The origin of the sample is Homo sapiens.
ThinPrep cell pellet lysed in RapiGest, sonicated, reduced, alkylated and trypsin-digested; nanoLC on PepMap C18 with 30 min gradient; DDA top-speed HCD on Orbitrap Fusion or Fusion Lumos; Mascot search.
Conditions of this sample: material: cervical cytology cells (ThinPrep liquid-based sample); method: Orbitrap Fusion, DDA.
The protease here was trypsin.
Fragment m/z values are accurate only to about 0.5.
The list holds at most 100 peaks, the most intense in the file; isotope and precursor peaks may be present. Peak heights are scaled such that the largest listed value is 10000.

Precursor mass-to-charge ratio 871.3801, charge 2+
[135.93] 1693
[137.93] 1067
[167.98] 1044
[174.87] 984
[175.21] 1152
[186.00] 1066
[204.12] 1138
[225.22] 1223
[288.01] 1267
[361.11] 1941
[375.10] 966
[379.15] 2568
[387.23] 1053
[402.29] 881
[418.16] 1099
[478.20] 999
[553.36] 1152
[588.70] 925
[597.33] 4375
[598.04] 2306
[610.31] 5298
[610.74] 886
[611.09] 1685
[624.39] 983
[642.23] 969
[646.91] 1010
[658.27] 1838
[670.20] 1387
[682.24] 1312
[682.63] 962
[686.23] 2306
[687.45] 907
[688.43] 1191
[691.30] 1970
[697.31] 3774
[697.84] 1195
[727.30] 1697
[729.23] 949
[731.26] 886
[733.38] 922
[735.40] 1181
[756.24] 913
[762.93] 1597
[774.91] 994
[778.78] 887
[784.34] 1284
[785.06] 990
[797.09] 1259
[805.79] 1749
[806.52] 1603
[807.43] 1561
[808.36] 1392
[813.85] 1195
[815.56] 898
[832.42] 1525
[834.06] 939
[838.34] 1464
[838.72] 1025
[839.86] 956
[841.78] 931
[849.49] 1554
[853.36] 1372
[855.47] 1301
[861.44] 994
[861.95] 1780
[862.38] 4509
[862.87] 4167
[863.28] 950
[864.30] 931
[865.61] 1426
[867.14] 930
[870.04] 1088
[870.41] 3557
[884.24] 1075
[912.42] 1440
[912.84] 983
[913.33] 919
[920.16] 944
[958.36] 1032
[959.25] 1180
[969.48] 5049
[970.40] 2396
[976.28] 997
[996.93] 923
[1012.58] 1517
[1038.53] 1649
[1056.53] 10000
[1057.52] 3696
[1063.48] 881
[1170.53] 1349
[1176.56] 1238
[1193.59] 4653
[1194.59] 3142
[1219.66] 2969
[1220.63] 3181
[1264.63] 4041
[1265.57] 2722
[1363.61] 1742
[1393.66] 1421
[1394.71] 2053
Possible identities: {"MSC[Carbamidomethyl]VAHSGGAGGGAYGFR": "99%"}
Calculated monoisotopic mass: 1740.7461 Da
Error: -0.2 ppm
Bonds covered: 9 of 17
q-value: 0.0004
Protein's organism: Homo sapiens
Measured neutral mass: 1740.746 Da
Fragment annotation:
mz,ion
175.21,y1
361.11,b3-H2O
379.15,b3 or y3
478.20,b4
597.33,y13++
658.27,a6
686.23,b6
727.30,y7
784.34,y8
855.47,y9
862.38,precursor-H2O++
912.42,y10
958.36,b10
969.48,y11
970.40,y11 13C
1038.53,y12-H2O
1056.53,y12
1057.52,y12 13C
1176.56,y13-NH3
1193.59,y13
1194.59,y13 13C
1264.63,y14
1265.57,y14 13C
1363.61,b15 or y15